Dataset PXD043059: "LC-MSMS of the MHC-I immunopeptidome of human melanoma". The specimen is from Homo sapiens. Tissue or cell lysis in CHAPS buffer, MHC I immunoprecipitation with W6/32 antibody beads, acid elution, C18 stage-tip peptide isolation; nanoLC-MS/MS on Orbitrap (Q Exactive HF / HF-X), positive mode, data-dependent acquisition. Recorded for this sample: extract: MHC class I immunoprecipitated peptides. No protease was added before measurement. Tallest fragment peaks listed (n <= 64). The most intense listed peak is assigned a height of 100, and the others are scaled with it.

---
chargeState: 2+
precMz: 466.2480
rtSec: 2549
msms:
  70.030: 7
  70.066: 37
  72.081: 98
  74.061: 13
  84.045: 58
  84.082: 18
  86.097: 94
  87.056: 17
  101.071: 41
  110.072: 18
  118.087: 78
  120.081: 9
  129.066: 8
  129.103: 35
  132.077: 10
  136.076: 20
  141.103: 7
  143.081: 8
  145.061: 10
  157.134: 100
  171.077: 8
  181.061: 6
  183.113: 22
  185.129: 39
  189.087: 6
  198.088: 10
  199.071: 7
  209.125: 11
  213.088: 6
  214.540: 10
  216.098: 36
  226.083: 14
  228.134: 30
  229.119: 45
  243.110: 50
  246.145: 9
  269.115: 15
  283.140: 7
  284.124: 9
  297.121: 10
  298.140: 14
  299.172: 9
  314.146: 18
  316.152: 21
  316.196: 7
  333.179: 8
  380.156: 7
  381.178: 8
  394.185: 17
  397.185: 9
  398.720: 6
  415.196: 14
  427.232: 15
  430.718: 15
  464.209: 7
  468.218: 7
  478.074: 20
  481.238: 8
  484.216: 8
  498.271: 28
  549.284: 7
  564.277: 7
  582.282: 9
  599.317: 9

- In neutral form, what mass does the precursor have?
  The value is 930.481 Da, the product of (m/z − 1.00728) and 2.

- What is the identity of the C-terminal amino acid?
  Valine, i.e. V.

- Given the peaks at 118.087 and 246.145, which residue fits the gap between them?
  Observed difference: 128.058. Matching residue: glutamine (Q). Residue mass: 128.059.

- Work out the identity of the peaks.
  y1 118.087
y2 246.145
y3 333.179
b2 185.129
b3 299.172
b4 427.232
b5 498.271
b6 599.317
y2-H2O 228.134
y2-NH3 229.119
y3-NH3 316.152
b5-NH3 481.238
a2 157.134
int. TS-H2O 171.077
int. TS 189.087
int. SQ-H2O 198.088
int. SQ 216.098
int. NQ 243.110
int. NQA 314.146
int. NQAT 415.196
imm. V 72.081
imm. T 74.061
imm. Q-NH3 84.045
imm. L/I 86.097
imm. N 87.056
imm. Q 101.071

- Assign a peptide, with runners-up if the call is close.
  ALNQATSQV, probability 99%

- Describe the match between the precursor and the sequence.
  Error +4.7 ppm vs. calculated m/z 466.2458.